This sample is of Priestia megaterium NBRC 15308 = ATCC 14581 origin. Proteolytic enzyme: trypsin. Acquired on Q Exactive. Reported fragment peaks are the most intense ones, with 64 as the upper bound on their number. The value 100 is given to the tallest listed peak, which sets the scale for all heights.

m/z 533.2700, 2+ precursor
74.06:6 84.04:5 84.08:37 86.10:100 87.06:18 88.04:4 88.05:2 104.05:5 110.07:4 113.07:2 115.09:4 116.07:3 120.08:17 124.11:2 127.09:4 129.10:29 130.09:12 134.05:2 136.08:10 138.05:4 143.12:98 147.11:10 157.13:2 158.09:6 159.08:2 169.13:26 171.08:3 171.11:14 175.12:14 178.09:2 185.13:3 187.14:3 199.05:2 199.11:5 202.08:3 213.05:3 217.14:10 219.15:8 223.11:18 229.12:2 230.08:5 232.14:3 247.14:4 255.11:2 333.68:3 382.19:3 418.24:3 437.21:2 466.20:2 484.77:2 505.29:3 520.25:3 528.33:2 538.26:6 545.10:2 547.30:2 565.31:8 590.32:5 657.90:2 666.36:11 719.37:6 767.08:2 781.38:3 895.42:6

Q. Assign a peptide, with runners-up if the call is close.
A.
#1 GLNDTFRDK 99%

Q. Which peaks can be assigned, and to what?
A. 74.06 imm T; 84.08 imm K-17; 86.10 imm L/I; 87.06 imm N; 88.04 imm D; 120.08 imm F; 129.10 y1-18; 130.09 y1-17; 143.12 a2; 147.11 y1; 171.11 b2; 202.08 internal ND-28; 230.08 internal ND; 333.68 y5^2; 382.19 y6-18^2; 418.24 y3; 520.25 internal DTFR; 547.30 y4-18; 565.31 y4; 666.36 y5; 781.38 y6; 895.42 y7

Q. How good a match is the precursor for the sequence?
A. The m/z should be 533.2698 in theory, so the error is +0.4 ppm.

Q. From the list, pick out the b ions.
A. b2.

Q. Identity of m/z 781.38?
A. At m/z 781.38 the ion is y6, which denotes the last 6 residues (DTFRDK), charge 1+.